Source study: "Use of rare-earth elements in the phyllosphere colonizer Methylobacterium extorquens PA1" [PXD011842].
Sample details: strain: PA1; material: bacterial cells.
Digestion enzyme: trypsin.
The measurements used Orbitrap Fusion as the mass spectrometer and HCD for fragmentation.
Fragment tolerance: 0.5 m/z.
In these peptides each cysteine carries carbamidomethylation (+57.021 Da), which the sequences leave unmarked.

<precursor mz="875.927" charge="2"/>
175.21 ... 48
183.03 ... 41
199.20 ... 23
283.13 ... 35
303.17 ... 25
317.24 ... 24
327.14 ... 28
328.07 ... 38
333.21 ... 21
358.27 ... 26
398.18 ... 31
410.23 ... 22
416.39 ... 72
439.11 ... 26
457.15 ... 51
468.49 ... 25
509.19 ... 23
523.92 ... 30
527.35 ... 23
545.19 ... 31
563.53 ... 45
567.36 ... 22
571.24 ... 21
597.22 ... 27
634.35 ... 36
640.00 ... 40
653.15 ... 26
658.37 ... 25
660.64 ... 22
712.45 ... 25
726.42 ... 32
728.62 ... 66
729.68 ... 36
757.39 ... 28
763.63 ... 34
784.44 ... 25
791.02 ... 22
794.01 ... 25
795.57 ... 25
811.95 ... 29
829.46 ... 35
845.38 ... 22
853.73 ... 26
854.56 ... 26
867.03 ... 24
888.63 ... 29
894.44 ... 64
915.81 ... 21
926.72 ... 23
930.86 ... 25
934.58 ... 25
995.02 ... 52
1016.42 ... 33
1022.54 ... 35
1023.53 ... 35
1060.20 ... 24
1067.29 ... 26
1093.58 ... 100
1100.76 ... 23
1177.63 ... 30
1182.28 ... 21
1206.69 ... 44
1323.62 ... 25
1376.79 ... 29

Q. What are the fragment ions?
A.
1093.58	y9
416.39	y3 or b4
894.44	y7
175.21	y1
563.53	y4
1206.69	y10
183.03	b2-NH3
634.35	y5
1022.54	y8
763.63	y6
545.19	b5
398.18	b4-H2O or y3-H2O
658.37	b6
712.45	b7-NH3
303.17	y2
867.03	precursor-H2O(2+)
527.35	b5-H2O

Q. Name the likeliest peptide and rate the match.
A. AQDTEIAQMEAFLQR
Reliability: 99%
Not ruled out: n/a

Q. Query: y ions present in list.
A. y1, y2, y4, y5, y6, y7, y8, y9 and y10.

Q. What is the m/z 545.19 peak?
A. m/z: 545.19 | Ion: b5 | Description: the first 5 residues (AQDTE), charge 1+